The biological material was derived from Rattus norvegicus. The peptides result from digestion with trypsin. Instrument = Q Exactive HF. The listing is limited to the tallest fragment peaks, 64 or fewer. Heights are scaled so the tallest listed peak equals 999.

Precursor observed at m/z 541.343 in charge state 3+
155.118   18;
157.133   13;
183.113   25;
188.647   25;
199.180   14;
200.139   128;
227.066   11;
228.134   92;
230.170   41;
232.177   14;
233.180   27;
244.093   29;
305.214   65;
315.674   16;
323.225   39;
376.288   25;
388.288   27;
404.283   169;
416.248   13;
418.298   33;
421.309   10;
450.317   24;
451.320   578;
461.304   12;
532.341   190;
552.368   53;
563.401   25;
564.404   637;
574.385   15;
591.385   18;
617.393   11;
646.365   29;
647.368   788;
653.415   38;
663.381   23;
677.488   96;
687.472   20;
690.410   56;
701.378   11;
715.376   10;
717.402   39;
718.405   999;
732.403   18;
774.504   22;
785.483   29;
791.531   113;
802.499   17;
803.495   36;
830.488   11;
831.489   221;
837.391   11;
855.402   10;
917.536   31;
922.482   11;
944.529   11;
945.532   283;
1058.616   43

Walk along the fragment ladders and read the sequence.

Precursor m/z 541.343, charge 3+, neutral mass 1621.007 Da.

y series read C-terminus first; origin at water plus a proton (19.018):
y1 451.320: +432.302 = K(+304.21)
y2 564.404: +113.084 = L/I
y3 677.488: +113.084 = L/I
y4 791.531: +114.043 = N
Whole peptide (MH+) minus the last y ion: 830.48 = an unassigned stretch

Starting from a proton (1.007), the b series reads from the N-terminus:
b1 404.283: +403.276 = V with the terminal +304.21
b2 532.341: +128.058 = Q
b3 647.368: +115.027 = D
b4 718.405: +71.037 = A
b5 831.489: +113.084 = L/I
b6 945.532: +114.043 = N
b7 1058.616: +113.084 = L/I
Going from the last b ion to the whole peptide (MH+ minus water): 545.39 = a gap that fits K(+304.21) + L/I (order open)

The matched peptide reads (+304.21)-VQDAINILK(+304.21) and has a calculated mass of 1621.006 Da. Telling L from I takes more than these masses.

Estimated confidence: 99%
Marked peaks:
* 451.32 = y_1
* 564.40 = y_2
* 677.49 = y_3
* 791.53 = y_4
* 404.28 = b_1
* 532.34 = b_2
* 647.37 = b_3
* 718.41 = b_4
* 831.49 = b_5
* 945.53 = b_6
* 1058.62 = b_7
* 774.50 = y_4-NH3
* 701.38 = b_4-NH3
* 376.29 = a_1
* 690.41 = a_4
* 803.50 = a_5
* 917.54 = a_6
* 200.14 = IN-CO internal
* 228.13 = IN internal
* 244.09 = QD internal
* 305.21 = intact tag